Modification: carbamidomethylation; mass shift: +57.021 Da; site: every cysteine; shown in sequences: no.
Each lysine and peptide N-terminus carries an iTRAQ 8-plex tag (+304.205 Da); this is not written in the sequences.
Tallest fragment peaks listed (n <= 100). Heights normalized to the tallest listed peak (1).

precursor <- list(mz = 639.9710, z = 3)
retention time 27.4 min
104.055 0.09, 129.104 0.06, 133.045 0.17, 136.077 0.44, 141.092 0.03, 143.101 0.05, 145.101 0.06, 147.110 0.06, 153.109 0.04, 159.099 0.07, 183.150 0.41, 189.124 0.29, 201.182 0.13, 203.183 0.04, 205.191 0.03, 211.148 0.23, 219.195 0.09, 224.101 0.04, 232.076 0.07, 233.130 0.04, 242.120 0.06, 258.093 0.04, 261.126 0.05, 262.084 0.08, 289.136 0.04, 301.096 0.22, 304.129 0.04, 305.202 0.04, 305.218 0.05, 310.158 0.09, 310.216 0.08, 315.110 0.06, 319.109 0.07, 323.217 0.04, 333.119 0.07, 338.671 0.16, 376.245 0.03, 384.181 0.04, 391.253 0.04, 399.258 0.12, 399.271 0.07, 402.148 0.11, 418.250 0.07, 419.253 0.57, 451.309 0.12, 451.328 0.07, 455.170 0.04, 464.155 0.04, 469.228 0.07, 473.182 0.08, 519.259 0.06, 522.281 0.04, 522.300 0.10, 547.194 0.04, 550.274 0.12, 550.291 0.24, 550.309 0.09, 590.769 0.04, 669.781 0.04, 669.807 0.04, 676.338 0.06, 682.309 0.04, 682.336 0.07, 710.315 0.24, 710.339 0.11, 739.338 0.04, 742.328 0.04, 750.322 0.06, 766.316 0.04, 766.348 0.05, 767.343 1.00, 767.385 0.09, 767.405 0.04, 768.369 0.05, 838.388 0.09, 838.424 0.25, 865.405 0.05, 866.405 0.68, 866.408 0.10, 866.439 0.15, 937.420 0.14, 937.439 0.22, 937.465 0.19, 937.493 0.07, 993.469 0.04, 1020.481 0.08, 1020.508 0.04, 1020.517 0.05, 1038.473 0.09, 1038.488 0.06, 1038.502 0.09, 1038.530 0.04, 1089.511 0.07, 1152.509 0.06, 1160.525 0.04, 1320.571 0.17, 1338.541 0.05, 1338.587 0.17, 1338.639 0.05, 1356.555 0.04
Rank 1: NMCGVATCASYPIVA, 0.99
PTMs: only the fixed ones | Elemental formula: C74[13C]7H132N21[15N]O25S3 | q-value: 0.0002
Peak identities:
104.055	M immonium
136.077	Y immonium
189.124	y2
315.110	ATC-18 internal
333.119	ATC internal
391.253	a1
399.258	y4
419.253	b1
522.300	a2
550.291	b2
682.336	a3
710.315	b3
750.322	b4-17
767.343	b4
866.408	b5
937.465	b6
1020.481	b7-18
1038.502	b7
1338.587	b10-18

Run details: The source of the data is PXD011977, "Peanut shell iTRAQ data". The sample analysed here came from Arachis hypogaea. The sample: run type: fraction series; material: shell; extract: high-pH reversed-phase peptide fraction; itraq channels: mixed treatment conditions. Digestion protease: trypsin. The mass spectrometer was TripleTOF 5600.